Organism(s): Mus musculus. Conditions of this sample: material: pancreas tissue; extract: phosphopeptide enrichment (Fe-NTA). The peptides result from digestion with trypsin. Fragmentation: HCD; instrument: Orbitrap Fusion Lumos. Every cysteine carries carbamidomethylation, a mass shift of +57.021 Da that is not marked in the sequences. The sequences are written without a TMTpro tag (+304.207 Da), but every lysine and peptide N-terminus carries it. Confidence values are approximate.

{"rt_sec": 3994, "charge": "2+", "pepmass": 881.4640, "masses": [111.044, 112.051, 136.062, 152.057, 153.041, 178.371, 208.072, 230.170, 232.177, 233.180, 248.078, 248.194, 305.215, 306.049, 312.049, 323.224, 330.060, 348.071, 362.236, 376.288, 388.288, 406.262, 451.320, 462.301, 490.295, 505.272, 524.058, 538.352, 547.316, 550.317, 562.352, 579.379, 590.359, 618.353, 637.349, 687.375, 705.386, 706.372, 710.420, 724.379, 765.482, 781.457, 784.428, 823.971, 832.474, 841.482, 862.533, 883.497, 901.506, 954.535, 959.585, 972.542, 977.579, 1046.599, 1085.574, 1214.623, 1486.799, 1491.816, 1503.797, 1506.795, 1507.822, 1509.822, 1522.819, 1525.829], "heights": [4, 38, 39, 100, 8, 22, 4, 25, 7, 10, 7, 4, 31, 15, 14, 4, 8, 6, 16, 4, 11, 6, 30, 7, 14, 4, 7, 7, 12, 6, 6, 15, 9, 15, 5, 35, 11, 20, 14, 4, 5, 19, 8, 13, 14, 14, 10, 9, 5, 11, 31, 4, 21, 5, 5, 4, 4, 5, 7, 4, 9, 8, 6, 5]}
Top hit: GQGAS(ph)PVAMQK (confidence 0.99)
PTMs: phosphorylation on S5
Matched intensity: 36%
Bonds covered: 9 of 10
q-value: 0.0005
Taxon: Mus musculus
Measured neutral mass: 1760.913 Da
Assignments: {"cleaved tag": 305.215, "b1": 362.236, "y1": 451.320, "a2": 462.301, "b2": 490.295, "b3": 547.316, "y2-NH3": 562.352, "y2": 579.379, "a4": 590.359, "b4": 618.353, "b5-H3PO4": 687.375, "y3": 710.420, "y4": 781.457, "b6-H3PO4": 784.428, "precursor-H3PO4²⁺": 832.474, "b7-H3PO4": 883.497, "b8-H3PO4": 954.535, "y6": 977.579, "y7-H3PO4": 1046.599, "b9-H3PO4": 1085.574}